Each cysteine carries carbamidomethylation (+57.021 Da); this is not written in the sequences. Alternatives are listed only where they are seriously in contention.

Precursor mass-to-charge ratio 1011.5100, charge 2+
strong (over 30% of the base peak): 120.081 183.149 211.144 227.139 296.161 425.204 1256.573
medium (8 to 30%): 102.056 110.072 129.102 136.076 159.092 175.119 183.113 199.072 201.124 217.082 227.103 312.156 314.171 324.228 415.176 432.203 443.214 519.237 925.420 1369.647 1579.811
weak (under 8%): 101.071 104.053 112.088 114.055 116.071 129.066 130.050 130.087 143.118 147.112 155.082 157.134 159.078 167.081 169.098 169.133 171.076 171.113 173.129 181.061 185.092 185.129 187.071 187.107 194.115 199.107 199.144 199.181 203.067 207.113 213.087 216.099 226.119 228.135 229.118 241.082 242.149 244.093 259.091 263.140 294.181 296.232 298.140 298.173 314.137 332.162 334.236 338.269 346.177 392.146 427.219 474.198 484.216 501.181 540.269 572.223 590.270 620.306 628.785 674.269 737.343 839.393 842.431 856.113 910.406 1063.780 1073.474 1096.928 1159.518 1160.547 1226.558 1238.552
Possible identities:
* (ac)-ALSEPILPSFSTFASPCR | 0.90
Formula: C91H140N22O28S
Bonds covered: 14 of 17
From protein: Krueppel-like factor 2 (KLF2, Q9Y5W3)
Measured neutral mass: 2021.005 Da
Ion assignments:
1256.573  y11
296.161  b3-H2O
211.144  int(PI)
183.149  int(PI-CO)
227.139  b2
120.081  imm. F
425.204  b4-H2O
183.113  int(LS-H2O)
432.203  y3
1579.811  y14
199.072  int(SE-H2O)
324.228  int(PIL)
175.119  y1
1369.647  y12
443.214  b4
519.237  y4
217.082  int(SE)
925.420  y8
314.171  b3
227.103  int(EP)
201.124  int(LS)
102.056  imm. E
415.176  y3-NH3
314.137  int(SEP)
427.219  int(LSEP)
737.343  y6
590.270  y5
1238.552  y11-H2O
185.092  int(PS)
1159.518  y10
167.081  int(PS-H2O)
159.078  int(AS)
114.055  b1
173.129  int(LS-CO)
199.107  int(EP-CO)
540.269  b5
332.162  int(PSF)
628.785  y11 2+
199.144  a2
112.088  imm. R-NH3

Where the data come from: Taxonomy: Homo sapiens. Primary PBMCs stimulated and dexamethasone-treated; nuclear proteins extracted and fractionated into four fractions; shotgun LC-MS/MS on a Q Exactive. Sample conditions: material: peripheral blood mononuclear cells; treatment: inflammatory stimulation plus dexamethasone; extract: nuclear proteins; method: Q Exactive LC-MS/MS. Protease used: trypsin. Fragmentation mode: HCD.